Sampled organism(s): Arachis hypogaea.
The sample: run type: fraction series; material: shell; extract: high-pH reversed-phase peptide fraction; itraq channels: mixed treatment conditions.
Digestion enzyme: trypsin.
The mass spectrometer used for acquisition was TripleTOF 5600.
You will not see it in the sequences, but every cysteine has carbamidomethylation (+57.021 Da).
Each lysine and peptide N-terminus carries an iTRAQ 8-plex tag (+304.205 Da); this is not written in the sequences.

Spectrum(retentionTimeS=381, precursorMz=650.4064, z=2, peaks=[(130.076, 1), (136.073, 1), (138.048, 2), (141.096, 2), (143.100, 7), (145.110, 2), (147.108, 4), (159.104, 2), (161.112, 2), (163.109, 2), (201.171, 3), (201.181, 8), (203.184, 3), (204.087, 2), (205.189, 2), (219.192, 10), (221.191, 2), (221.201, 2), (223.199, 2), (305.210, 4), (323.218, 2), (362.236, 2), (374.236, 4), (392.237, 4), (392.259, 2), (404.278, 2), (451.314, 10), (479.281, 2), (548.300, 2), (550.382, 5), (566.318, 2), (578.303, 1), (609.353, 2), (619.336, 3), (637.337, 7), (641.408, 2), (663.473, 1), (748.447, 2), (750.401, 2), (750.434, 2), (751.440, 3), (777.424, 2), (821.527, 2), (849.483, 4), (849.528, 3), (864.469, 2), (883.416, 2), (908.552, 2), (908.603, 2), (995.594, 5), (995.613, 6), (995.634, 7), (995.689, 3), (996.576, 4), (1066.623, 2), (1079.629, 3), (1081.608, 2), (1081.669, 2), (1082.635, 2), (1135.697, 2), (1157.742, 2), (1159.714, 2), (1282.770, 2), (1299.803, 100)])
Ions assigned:
451.31: y1 +K
550.38: y2 +V
663.47: y3 +L
821.53: y5 +SA
908.55: y6 +S
392.24: b1 +S
479.28: b2 +S
566.32: b3 +S
637.34: b4 +A
750.43: b5 +L
849.48: b6 +V
548.30: b3-H2O
619.34: b4-H2O
641.41: precursor-H2O^2
1299.80: precursor
305.21: cleaved tag
Potential peptides:
  SSSALVK 50%
  SSSAIVK 50%
Neutral mass: 1298.798 Da